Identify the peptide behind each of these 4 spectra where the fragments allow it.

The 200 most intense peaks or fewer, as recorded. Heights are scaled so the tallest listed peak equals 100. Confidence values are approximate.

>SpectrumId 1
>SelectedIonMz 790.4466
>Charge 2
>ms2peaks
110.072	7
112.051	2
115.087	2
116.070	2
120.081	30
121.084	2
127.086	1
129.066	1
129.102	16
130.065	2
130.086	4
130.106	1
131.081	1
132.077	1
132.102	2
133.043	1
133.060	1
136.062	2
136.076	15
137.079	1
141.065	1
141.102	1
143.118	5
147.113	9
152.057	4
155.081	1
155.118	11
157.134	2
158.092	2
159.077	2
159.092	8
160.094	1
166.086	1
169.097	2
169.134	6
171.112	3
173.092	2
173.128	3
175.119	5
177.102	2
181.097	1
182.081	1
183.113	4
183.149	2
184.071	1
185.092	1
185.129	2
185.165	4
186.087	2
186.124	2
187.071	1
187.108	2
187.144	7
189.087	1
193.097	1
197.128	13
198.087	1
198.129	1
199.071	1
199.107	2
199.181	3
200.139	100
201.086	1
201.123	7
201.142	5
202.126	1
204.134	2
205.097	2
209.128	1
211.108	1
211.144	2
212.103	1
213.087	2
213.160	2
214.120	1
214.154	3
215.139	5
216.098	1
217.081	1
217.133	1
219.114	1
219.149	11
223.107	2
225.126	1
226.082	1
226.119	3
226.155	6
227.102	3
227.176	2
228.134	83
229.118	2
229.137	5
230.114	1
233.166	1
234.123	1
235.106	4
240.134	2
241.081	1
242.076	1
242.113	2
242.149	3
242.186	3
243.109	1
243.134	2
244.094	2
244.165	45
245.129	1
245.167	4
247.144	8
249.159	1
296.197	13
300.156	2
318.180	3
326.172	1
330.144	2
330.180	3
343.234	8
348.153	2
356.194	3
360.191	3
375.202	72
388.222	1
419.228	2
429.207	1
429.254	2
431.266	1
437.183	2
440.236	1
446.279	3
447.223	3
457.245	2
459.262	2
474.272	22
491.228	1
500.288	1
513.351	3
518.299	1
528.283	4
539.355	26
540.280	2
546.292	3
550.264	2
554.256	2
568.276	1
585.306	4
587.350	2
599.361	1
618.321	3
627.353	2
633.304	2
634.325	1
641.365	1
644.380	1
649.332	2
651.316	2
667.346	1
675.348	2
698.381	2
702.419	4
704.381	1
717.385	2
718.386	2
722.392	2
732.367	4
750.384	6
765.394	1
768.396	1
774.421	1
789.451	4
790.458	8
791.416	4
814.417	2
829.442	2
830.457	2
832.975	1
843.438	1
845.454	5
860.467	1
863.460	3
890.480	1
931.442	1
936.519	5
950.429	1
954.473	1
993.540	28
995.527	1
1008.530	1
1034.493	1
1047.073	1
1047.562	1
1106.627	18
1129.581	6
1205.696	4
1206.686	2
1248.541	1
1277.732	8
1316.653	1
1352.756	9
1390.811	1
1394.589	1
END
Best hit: [Carbamidomethyl]-GIFVIGFSYPVVPK (70%); none of these (30%)
Assignments: 120.081: imm. F | 121.084: imm. F isotope | 129.102: y1-H2O | 130.086: y1-NH3 | 130.106: y1-H2O isotope | 136.076: imm. Y | 137.079: imm. Y isotope | 143.118: int(IG-CO) | 147.113: y1 | 169.134: int(PV-CO) | 171.112: int(IG) | 177.102: int(GF-CO) | 185.165: int(VI-CO) | 197.128: int(PV) | 198.129: int(PV) isotope | 200.139: a2 | 201.142: a2 isotope | 205.097: int(GF) | 213.160: int(VI) | 219.149: int(FV-CO) | 226.155: y2-H2O | 228.134: b2 | 229.137: b2 isotope | 235.106: int(FS) | 244.165: y2 | 245.167: y2 isotope | 247.144: int(FV) | 296.197: int(PVV) | 318.180: int(IGF) | 330.144: int(SYP-H2O) | 343.234: y3 | 348.153: int(SYP) | 360.191: int(YPV) | 375.202: b3 | 446.279: a4 | 447.223: int(SYPV) | 459.262: int(YPVV) | 474.272: b4 | 539.355: y5 | 587.350: b5 | 644.380: b6 | 702.419: y6 | 860.467: b8-H2O | 936.519: y8 | 993.540: y9 | 1106.627: y10 | 1205.696: y11 | 1352.756: y12

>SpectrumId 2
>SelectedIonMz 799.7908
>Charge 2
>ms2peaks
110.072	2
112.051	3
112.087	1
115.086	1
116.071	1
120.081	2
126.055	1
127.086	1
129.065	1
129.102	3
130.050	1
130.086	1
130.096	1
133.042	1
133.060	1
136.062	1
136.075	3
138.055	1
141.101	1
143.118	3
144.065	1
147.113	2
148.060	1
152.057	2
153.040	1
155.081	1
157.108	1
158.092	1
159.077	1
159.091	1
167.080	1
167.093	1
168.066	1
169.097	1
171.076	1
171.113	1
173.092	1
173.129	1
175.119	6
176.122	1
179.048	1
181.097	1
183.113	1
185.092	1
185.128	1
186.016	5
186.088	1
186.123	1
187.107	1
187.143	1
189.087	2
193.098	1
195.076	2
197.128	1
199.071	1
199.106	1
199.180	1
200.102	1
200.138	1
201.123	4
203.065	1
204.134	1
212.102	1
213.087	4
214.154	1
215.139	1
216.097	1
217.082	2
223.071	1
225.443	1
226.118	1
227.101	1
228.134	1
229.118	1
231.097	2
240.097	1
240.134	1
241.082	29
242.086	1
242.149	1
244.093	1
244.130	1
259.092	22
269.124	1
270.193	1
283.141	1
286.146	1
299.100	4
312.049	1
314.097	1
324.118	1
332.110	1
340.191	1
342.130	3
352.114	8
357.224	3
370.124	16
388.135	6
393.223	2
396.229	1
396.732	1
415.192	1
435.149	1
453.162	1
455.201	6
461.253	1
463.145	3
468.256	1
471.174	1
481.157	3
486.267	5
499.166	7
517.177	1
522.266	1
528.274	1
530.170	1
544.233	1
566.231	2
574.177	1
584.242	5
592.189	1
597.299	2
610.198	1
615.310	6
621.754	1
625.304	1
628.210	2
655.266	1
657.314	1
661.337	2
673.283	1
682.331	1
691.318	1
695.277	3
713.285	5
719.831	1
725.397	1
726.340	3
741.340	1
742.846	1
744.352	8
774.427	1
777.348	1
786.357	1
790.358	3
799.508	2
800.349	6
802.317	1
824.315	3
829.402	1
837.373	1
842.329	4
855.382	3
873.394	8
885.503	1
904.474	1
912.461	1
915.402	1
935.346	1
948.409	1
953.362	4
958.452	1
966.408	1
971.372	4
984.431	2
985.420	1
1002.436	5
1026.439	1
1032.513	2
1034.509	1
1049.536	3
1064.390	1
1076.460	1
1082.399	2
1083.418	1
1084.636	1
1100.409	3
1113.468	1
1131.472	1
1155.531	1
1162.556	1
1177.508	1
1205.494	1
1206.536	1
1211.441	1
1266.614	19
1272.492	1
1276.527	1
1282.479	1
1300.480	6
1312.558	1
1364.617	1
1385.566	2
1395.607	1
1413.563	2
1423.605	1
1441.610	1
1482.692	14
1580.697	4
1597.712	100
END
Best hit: EEEEEEEDTETTE (99%)
Assignments: 130.050: y1-H2O | 148.060: y1 | 231.097: a2 | 241.082: b2-H2O | 242.086: b2-H2O isotope | 259.092: b2 | 370.124: b3-H2O | 388.135: b3 | 499.166: b4-H2O | 517.177: b4 | 628.210: b5-H2O | 695.277: y6 | 824.315: y7 | 935.346: y8-H2O | 953.362: y8 | 1064.390: y9-H2O | 1082.399: y9 | 1211.441: y10

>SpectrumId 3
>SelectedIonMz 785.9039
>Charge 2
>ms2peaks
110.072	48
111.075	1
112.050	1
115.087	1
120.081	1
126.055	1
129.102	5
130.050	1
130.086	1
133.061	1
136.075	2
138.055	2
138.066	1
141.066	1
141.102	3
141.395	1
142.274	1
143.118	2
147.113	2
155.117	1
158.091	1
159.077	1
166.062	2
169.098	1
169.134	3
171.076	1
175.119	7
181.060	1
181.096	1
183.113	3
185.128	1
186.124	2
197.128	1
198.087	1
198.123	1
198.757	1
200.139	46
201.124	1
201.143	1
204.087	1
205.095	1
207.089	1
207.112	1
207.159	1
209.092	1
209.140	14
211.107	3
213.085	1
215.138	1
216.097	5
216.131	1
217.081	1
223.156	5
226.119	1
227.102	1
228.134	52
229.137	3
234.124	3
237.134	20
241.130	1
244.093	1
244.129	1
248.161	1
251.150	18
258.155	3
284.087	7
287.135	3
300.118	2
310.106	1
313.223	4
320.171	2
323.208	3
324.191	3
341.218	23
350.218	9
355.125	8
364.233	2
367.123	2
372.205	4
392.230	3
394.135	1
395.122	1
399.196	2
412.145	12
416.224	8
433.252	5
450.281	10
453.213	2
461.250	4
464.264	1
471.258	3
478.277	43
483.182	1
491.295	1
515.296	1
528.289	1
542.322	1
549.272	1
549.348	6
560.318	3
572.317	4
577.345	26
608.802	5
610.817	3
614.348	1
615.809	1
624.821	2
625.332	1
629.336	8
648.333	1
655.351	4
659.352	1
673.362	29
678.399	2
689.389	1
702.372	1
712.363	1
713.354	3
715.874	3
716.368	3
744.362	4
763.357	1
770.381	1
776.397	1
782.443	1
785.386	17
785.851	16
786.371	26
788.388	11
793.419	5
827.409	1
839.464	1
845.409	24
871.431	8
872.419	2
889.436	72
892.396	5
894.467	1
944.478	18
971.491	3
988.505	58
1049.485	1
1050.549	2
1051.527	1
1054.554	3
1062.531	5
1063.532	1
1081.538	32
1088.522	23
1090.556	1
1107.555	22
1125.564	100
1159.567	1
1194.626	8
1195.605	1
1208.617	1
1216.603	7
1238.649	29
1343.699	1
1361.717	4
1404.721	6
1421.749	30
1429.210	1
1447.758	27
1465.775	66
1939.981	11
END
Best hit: NLLHVTDTGVGM[Carbamidomethyl]TR (75%); none of these (25%)
Assignments: 110.072: imm. H | 111.075: imm. H isotope | 158.091: y1-NH3 | 175.119: y1 | 200.139: a2 | 201.143: a2 isotope | 211.107: b2-NH3 | 228.134: b2 | 229.137: b2 isotope | 258.155: y2-H2O | 313.223: a3 | 323.208: b3-H2O | 324.191: b3-NH3 | 341.218: b3 | 350.218: int(LHV) | 364.233: int(LLH) | 450.281: a4 | 461.250: b4-NH3 | 478.277: b4 | 549.348: a5 | 560.318: b5-NH3 | 577.345: b5 | 678.399: b6 | 776.397: b7-NH3 | 793.419: b7 | 894.467: b8 | 1050.549: b10 | 1090.556: b11-NH3

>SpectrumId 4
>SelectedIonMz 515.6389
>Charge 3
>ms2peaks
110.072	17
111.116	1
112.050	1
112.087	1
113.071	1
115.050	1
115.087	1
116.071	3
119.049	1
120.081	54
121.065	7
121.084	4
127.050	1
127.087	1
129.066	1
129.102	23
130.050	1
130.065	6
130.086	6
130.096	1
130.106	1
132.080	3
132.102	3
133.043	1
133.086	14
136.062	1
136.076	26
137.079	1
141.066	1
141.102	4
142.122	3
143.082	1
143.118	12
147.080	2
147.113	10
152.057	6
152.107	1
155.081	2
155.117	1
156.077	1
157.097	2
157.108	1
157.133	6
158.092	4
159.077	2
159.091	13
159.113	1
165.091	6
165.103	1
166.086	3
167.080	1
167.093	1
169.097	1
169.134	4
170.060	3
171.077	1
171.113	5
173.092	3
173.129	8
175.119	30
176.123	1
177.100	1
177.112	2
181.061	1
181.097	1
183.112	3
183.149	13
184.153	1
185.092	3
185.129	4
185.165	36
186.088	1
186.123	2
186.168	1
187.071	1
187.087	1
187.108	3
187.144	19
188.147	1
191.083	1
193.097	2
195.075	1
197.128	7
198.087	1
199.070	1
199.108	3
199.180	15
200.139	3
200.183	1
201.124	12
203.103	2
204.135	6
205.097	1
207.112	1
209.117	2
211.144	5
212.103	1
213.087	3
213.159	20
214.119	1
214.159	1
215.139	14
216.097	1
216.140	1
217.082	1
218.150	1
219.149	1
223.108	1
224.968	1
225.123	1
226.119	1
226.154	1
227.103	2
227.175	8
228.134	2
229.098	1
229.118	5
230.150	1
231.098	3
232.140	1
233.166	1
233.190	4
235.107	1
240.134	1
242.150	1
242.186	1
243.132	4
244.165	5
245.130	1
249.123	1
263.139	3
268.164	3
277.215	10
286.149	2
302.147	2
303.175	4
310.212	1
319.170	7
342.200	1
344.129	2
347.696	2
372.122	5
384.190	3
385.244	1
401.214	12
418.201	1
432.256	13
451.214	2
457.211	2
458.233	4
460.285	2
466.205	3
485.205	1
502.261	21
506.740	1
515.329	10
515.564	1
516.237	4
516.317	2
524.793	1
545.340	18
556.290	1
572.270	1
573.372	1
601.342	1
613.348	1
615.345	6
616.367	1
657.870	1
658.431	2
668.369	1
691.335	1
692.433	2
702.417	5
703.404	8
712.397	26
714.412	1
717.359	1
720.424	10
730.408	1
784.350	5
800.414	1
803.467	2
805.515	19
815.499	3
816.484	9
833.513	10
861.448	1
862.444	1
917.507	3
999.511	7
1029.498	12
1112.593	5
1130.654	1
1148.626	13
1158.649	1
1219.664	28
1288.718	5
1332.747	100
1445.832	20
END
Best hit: none found

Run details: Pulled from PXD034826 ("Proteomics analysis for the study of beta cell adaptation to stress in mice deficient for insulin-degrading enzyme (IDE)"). organism=Mus musculus. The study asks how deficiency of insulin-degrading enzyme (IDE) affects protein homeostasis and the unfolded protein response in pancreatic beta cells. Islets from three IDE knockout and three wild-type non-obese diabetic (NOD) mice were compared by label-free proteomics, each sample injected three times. The digesting enzyme was trypsin. The instrument used was timsTOF. The software merged each recognised isotope cluster into one peak at charge 1.